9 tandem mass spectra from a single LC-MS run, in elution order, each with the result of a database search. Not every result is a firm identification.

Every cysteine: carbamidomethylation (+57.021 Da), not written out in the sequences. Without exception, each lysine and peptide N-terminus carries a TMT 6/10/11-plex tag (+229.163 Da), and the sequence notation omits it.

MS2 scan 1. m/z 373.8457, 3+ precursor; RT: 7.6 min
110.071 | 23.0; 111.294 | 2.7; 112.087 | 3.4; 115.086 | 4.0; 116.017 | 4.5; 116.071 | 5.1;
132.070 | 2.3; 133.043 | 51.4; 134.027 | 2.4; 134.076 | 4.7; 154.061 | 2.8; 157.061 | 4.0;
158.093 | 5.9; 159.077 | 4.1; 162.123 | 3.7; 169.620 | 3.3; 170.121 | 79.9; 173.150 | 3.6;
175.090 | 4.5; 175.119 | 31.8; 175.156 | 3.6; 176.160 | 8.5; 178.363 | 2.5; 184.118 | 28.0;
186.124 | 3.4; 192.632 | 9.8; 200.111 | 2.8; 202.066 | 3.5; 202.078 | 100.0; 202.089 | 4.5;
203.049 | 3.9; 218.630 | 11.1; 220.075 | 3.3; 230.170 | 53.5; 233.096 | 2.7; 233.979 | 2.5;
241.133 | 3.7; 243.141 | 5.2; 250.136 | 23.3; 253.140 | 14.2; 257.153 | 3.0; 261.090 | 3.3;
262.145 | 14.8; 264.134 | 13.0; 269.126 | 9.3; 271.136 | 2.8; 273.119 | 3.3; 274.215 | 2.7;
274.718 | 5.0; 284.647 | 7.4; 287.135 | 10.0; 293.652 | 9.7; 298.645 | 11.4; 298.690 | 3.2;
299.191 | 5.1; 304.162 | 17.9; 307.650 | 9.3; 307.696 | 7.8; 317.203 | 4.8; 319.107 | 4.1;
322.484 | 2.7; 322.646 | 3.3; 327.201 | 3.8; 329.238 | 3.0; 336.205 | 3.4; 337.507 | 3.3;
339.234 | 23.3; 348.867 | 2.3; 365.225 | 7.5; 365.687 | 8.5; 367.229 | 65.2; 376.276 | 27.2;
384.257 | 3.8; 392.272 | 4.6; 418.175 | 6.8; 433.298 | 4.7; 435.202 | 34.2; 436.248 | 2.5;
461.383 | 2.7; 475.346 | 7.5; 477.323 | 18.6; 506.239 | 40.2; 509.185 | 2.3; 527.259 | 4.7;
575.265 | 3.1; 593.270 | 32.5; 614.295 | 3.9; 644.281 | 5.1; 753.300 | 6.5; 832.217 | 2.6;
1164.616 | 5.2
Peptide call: HCSAMER
Certainty: good
Monoisotopic mass: 1118.5164 Da | Matched intensity: 47% | Observed mass: 1118.515 Da | Order not fixed by the main ion series: none
Labelled peaks: imm H = 110.071, imm R-NH3 = 112.087, imm C(cam) = 133.043, y1-NH3 = 158.093, y1 = 175.119, b1^2+ = 184.118, intact tag = 230.170, b2^2+ = 264.134, y2-NH3 = 287.135, b3-H2O^2+ = 298.645, y2 = 304.162, b3^2+ = 307.650, CSA internal = 319.107, a1 = 339.234, b1 = 367.229, y3-NH3 = 418.175, y3 = 435.202, y4 = 506.239, b2 = 527.259, y5-H2O = 575.265, y5 = 593.270, b3 = 614.295, y6 = 753.300

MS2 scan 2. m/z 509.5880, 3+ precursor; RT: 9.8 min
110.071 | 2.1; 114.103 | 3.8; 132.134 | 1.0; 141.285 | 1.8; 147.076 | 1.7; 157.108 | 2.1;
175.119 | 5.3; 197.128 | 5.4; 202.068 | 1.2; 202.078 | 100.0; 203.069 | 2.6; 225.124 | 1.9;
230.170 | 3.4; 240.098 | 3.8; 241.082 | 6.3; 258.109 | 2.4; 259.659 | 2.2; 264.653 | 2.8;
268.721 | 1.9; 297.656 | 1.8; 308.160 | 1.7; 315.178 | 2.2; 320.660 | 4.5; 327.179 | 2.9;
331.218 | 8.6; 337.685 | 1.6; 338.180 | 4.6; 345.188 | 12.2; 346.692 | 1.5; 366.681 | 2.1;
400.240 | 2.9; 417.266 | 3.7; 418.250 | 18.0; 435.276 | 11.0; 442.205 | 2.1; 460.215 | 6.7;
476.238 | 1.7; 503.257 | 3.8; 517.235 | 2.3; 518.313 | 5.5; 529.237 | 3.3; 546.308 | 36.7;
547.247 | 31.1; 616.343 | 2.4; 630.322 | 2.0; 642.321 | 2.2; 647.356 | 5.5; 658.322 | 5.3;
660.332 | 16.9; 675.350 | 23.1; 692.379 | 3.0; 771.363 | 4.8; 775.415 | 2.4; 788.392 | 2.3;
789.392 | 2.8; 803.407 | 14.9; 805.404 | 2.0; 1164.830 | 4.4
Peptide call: unassigned
Observed mass: 1525.742 Da

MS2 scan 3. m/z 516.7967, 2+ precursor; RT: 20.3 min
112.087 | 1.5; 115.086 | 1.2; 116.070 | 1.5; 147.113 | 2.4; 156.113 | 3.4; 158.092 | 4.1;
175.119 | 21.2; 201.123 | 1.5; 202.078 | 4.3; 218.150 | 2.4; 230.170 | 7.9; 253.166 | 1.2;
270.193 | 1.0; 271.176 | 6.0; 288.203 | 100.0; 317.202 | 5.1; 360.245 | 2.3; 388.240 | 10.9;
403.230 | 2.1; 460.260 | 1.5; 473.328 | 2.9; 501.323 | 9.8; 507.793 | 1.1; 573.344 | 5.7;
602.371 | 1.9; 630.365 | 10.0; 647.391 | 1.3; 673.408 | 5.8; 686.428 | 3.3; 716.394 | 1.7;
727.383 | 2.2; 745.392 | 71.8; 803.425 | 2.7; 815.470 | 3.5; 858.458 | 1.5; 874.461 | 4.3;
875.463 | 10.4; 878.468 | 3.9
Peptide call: SAIEDIR
Certainty: good
Monoisotopic mass: 1031.5814 Da | Matched intensity: 81% | Observed mass: 1031.579 Da | Order not fixed by the main ion series: none
Labelled peaks: imm R-NH3 = 112.087, y1-NH3 = 158.092, y1 = 175.119, intact tag = 230.170, y2-H2O = 270.193, y2-NH3 = 271.176, y2 = 288.203, b1 = 317.202, a2 = 360.245, b2 = 388.240, y3 = 403.230, a3 = 473.328, b3 = 501.323, precursor-H2O^2+ = 507.793, a4 = 602.371, b4 = 630.365, y6 = 716.394, b5-H2O = 727.383, b5 = 745.392

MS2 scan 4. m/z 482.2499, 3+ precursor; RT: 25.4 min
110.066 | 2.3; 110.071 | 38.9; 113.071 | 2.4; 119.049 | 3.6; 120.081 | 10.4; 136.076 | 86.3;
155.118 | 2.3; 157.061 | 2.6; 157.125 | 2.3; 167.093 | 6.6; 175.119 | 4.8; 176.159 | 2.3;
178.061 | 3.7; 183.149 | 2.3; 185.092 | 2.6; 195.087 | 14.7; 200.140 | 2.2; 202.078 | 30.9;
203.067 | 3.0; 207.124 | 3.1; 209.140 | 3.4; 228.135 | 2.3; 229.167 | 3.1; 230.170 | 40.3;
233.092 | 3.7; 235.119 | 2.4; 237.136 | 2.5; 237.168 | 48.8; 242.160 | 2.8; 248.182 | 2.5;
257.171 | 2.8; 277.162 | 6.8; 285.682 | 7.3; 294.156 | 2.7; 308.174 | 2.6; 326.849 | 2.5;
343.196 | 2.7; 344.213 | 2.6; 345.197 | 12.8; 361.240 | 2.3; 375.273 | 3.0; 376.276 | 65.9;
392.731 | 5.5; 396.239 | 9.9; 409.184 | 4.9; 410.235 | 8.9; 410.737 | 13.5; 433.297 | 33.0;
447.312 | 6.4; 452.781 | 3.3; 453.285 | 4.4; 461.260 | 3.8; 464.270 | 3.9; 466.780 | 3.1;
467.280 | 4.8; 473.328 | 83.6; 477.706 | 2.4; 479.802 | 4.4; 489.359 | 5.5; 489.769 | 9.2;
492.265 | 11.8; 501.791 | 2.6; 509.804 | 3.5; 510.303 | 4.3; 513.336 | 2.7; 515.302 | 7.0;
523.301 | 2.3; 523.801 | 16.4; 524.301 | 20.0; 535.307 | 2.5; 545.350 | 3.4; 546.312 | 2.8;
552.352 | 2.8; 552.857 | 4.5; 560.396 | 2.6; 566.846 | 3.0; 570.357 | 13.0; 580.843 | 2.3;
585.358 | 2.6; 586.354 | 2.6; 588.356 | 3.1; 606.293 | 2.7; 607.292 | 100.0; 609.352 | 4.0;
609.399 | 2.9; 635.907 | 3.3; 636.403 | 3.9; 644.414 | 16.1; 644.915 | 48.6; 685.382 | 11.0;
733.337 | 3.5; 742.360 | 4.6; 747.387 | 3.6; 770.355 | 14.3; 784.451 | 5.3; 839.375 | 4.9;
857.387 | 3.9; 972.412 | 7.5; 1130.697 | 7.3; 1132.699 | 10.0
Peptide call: DFDYSDPK
Certainty: good
Monoisotopic mass: 1443.7288 Da | Matched intensity: 49% | Observed mass: 1443.728 Da | Order not fixed by the main ion series: none
Labelled peaks: imm F = 120.081, imm Y = 136.076, SD internal = 203.067, intact tag = 230.170, y2^2+ = 237.168, b1 = 345.197, y1 = 376.276, a2 = 464.270, y2 = 473.328, b2 = 492.265, y3 = 588.356, b3 = 607.292, a4 = 742.360, b4 = 770.355, b5-H2O = 839.375, b5 = 857.387, b6 = 972.412

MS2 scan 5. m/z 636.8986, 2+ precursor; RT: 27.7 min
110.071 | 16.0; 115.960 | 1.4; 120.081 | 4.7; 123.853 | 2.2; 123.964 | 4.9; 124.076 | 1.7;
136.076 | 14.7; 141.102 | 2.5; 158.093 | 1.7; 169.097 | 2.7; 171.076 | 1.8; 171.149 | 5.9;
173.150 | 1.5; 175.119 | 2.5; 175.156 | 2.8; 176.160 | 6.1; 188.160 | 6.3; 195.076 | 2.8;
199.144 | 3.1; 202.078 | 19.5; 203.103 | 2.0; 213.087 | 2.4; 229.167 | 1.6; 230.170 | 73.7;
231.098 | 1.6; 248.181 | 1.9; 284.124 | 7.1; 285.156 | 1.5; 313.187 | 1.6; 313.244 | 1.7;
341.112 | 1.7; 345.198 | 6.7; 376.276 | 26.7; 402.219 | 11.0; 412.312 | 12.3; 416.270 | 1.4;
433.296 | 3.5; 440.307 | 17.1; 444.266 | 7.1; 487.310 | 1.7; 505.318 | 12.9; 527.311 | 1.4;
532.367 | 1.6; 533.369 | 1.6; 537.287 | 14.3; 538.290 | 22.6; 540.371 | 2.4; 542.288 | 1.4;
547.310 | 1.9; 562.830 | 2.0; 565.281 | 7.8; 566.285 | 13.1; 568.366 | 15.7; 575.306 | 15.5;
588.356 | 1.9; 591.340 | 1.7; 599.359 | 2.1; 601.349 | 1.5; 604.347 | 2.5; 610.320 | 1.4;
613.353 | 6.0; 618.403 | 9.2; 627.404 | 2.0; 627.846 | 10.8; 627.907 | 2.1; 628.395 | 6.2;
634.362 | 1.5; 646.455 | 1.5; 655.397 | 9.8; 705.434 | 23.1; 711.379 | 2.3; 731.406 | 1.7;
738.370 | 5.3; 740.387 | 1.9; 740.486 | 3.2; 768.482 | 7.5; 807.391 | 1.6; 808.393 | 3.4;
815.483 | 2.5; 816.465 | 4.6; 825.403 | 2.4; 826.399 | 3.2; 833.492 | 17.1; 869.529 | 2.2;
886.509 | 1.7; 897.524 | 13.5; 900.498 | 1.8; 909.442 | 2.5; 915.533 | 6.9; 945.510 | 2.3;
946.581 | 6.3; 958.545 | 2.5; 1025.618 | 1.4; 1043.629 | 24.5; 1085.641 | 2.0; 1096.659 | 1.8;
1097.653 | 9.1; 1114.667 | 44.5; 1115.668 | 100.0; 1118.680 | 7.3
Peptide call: PIQSLEK
Certainty: good
Monoisotopic mass: 1271.7855 Da | Matched intensity: 34% | Observed mass: 1271.783 Da | Order not fixed by the main ion series: none
Labelled peaks: intact tag = 230.170, y1 = 376.276, a2 = 412.312, b2 = 440.307, y2-H2O = 487.310, y2 = 505.318, a3 = 540.371, b3 = 568.366, y3 = 618.403, a4 = 627.404, b4 = 655.397, y4 = 705.434, a5 = 740.486, b5 = 768.482, y5-H2O = 815.483, y5-NH3 = 816.465, y5 = 833.492, a6 = 869.529, b6 = 897.524, y6 = 946.581

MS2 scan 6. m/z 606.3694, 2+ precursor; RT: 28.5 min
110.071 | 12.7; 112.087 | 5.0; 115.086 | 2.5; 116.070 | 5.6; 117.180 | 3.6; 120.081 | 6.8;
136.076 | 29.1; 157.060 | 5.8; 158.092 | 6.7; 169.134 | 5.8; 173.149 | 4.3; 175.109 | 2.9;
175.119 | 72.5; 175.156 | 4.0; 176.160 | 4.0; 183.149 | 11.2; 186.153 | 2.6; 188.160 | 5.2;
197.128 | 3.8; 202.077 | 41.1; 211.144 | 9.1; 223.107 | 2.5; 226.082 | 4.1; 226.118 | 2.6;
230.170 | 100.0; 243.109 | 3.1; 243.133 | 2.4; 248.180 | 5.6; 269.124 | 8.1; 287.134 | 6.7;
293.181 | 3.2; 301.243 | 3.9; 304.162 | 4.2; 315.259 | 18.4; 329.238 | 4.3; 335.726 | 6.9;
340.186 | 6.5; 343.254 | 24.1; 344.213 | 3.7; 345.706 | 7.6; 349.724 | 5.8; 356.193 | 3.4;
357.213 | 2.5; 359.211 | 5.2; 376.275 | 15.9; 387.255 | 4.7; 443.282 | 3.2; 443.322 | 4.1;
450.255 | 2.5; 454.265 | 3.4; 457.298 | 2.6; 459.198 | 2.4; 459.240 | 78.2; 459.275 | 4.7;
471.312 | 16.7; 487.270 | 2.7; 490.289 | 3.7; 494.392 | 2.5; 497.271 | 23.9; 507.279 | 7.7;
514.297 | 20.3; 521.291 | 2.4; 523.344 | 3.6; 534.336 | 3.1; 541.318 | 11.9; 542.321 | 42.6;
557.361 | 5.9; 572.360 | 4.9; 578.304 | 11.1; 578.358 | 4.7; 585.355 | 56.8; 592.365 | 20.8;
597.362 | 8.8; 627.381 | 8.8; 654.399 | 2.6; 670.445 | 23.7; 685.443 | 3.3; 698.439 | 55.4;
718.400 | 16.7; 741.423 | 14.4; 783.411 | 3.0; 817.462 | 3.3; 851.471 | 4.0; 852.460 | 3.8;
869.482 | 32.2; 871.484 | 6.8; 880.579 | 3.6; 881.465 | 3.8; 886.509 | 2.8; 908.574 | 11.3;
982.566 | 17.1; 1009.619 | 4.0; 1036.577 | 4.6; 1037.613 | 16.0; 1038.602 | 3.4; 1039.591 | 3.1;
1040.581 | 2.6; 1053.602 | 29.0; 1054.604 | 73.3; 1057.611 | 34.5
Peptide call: IQNIPLER
Certainty: good
Monoisotopic mass: 1210.7237 Da | Matched intensity: 45% | Observed mass: 1210.724 Da | Order not fixed by the main ion series: P5-L6
Labelled peaks: imm R-NH3 = 112.087, y1-NH3 = 158.092, y1 = 175.119, intact tag = 230.170, y2-NH3 = 287.134, y2 = 304.162, a1 = 315.259, PLE internal = 340.186, b1 = 343.254, QNI internal = 356.193, a2 = 443.322, b2 = 471.312, y4-NH3 = 497.271, y4 = 514.297, a3 = 557.361, b3 = 585.355, precursor-H2O^2+ = 597.362, y5 = 627.381, a4 = 670.445, b4 = 698.439, y6 = 741.423, y7-H2O = 851.471, y7-NH3 = 852.460, y7 = 869.482, a6 = 880.579, b6 = 908.574, a7 = 1009.619, b7 = 1037.613

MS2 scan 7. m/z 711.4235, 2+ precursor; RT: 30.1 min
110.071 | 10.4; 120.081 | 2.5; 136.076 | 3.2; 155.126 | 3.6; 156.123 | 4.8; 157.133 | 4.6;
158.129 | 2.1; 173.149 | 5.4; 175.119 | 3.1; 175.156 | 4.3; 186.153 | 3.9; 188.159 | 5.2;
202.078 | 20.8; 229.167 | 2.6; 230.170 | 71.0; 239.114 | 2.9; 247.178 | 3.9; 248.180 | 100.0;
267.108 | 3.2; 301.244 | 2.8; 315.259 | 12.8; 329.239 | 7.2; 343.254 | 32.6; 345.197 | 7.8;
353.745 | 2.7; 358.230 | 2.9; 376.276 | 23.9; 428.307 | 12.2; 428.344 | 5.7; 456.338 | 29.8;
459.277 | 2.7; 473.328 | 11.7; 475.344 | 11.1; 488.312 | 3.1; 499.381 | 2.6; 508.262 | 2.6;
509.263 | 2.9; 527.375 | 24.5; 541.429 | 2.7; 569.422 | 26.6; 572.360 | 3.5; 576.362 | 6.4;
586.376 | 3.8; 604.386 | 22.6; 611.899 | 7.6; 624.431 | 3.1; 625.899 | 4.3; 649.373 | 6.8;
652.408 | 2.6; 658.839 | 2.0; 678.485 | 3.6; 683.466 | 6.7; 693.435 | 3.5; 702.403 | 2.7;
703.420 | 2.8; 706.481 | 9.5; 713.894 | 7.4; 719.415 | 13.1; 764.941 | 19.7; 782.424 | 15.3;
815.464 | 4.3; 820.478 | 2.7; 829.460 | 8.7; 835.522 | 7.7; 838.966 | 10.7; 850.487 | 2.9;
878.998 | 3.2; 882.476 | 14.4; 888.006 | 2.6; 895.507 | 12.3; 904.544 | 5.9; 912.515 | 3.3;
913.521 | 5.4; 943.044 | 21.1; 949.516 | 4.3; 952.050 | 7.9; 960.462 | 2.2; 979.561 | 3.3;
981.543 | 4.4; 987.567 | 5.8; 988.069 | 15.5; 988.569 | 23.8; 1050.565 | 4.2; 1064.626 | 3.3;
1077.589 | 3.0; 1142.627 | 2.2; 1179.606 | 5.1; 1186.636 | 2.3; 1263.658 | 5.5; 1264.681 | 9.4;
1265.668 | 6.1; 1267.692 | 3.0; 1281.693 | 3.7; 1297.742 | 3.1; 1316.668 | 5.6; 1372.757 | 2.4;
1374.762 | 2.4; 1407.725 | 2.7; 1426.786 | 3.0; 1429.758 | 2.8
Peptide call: QTLFTEPK
Certainty: fair
Observed mass: 1420.832 Da
Labelled peaks: imm F = 120.081, intact tag = 230.170, b1 = 358.230, y1 = 376.276, b2 = 459.277, y2 = 473.328, b3 = 572.360, b4-NH3 = 702.403, y4 = 703.420, b5 = 820.478, y5 = 850.487, b6 = 949.516, y7 = 1064.626

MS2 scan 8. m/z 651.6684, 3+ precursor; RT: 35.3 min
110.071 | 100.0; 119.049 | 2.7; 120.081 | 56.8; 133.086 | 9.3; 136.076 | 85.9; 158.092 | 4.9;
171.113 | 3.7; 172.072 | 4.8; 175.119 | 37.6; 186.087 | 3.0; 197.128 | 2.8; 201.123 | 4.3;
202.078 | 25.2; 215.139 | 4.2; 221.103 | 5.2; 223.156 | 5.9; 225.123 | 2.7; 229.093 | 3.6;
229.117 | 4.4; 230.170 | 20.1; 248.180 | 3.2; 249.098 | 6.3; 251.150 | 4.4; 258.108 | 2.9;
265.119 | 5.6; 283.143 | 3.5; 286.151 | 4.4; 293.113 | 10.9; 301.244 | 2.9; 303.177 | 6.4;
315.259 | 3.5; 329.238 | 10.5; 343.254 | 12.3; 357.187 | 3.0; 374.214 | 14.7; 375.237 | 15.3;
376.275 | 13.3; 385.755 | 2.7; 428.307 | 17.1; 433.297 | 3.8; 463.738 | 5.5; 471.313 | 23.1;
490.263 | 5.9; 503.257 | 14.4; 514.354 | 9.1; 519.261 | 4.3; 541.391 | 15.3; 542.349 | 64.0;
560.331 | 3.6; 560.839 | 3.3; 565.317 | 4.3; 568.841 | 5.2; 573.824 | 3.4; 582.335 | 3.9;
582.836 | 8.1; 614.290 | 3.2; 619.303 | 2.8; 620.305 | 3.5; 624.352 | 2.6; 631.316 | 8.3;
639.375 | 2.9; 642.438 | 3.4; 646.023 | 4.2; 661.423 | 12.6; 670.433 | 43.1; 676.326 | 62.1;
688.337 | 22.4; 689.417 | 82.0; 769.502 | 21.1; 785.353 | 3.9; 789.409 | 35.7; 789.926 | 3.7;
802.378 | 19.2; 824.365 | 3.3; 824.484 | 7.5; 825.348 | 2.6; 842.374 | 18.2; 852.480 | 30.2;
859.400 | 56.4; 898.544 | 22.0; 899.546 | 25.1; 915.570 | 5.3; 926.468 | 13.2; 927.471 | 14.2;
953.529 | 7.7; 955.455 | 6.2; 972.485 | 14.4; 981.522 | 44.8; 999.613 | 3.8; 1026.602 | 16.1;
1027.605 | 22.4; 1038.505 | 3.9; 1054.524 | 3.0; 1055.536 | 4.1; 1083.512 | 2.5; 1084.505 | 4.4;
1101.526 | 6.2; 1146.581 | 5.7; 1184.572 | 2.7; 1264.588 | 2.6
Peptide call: LQAFYELGNGQEAQR
Certainty: good
Monoisotopic mass: 1951.9955 Da | Matched intensity: 54% | Observed mass: 1951.983 Da | Order not fixed by the main ion series: none
Labelled peaks: imm F = 120.081, imm Y = 136.076, y1-NH3 = 158.092, LG internal = 171.113, GN internal = 172.072, y1 = 175.119, GQ internal = 186.087, GNG internal = 229.093, intact tag = 230.170, QE internal = 258.108, YE-CO internal = 265.119, y2-NH3 = 286.151, YE internal = 293.113, y2 = 303.177, a1 = 315.259, b1 = 343.254, y3-NH3 = 357.187, y3 = 374.214, b2 = 471.313, y4 = 503.257, a3 = 514.354, b3 = 542.349, y5-NH3 = 614.290, y5 = 631.316, a4 = 661.423, y6 = 688.337, b4 = 689.417, y7-NH3 = 785.353, y7 = 802.378, a5 = 824.484, y8-NH3 = 842.374, b5 = 852.480, y8 = 859.400, a6 = 953.529, y9-NH3 = 955.455, y9 = 972.485, b6 = 981.522, y10-H2O = 1083.512, y10-NH3 = 1084.505, y10 = 1101.526, y11 = 1264.588
Probable second peptide in the scan: VVLEVEQHIGEDTVR, 3+, precursor 651.36. Ions: y3 = 375.237, b2 = 428.307, y4 = 490.263, b3 = 541.391, y5 = 619.303, b4 = 670.433, y6 = 676.326, b5 = 769.502, y7 = 789.409, b6 = 898.544, y8 = 926.468, b7 = 1026.602, y9 = 1054.524

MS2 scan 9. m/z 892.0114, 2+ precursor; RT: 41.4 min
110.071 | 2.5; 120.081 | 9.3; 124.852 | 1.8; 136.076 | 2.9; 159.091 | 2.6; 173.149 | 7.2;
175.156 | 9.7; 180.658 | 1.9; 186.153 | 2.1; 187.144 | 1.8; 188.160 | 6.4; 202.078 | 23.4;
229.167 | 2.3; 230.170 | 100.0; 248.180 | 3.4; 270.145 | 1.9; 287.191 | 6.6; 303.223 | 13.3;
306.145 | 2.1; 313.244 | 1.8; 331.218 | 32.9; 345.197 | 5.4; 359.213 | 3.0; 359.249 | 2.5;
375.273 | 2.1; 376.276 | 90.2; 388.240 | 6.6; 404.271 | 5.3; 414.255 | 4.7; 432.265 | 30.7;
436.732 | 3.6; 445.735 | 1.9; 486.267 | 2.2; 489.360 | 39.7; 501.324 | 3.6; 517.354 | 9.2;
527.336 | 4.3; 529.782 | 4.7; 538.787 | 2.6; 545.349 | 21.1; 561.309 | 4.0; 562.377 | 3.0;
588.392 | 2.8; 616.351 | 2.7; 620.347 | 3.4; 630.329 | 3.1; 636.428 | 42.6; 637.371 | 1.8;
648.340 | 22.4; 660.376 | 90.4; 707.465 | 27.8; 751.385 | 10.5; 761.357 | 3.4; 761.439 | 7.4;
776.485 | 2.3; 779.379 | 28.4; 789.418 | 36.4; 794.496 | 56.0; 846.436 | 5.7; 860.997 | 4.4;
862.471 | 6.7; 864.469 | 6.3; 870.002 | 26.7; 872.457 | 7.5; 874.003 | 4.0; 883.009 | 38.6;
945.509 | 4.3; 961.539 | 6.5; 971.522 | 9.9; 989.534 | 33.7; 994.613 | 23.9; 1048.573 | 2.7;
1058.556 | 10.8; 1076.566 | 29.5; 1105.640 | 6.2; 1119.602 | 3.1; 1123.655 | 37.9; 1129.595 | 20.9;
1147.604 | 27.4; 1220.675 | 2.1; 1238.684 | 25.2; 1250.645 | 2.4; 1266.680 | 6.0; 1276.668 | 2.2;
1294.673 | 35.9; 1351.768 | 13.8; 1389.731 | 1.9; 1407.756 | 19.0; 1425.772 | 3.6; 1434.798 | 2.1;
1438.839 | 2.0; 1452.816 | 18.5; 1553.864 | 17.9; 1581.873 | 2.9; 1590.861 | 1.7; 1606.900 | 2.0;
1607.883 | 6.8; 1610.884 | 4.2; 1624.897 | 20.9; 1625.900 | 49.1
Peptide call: TTLDETVSAFIK
Certainty: good
Monoisotopic mass: 1782.0181 Da | Matched intensity: 73% | Observed mass: 1782.008 Da | Order not fixed by the main ion series: T6-V7
Labelled peaks: imm F = 120.081, intact tag = 230.170, a1 = 303.223, SAF internal = 306.145, b1 = 331.218, y1-NH3 = 359.249, y1 = 376.276, a2 = 404.271, b2-H2O = 414.255, b2 = 432.265, y2 = 489.360, a3 = 517.354, b3-H2O = 527.336, b3 = 545.349, y3 = 636.428, b4 = 660.376, y4 = 707.465, y5-H2O = 776.485, b5 = 789.418, y5 = 794.496, b6-H2O = 872.457, precursor-H2O^2+ = 883.009, a7 = 961.539, b7-H2O = 971.522, b7 = 989.534, y7 = 994.613, a8 = 1048.573, b8-H2O = 1058.556, b8 = 1076.566, y8-H2O = 1105.640, a9 = 1119.602, y8 = 1123.655, b9-H2O = 1129.595, b9 = 1147.604, y9-H2O = 1220.675, y9 = 1238.684, a10 = 1266.680, b10-H2O = 1276.668, b10 = 1294.673, y10 = 1351.768, b11 = 1407.756, y11-H2O = 1434.798, y11 = 1452.816

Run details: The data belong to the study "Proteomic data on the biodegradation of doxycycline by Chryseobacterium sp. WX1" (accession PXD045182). Sample organism: Chryseobacterium sp. P567. Experimental condition: strain: WX1; material: cells; time: 24 h; medium: doxycycline degradation medium. The sample was digested using trypsin. The peptide ions were fragmented by HCD; the mass spectrometer was Orbitrap Exploris 480.